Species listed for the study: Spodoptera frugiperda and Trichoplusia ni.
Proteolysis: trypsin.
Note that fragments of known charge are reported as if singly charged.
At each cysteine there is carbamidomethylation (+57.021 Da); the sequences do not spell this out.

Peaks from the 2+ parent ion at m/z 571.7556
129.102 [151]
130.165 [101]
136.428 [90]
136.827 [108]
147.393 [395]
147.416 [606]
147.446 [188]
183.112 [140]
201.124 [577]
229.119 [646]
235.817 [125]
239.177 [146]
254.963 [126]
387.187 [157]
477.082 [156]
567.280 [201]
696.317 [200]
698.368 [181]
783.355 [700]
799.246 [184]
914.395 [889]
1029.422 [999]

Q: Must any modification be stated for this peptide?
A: No, nothing to report.

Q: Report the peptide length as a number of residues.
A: Peptide length = 9 residues.

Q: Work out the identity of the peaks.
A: y1-H2O 129.102; a2 201.124; b2 229.119; y3-NH3 387.187; y4 567.280; y5 696.317; y6 783.355; y7 914.395; y8 1029.422

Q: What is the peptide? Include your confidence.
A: LDMSEYQEK
Confidence in the match: 0.99

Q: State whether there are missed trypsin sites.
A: None.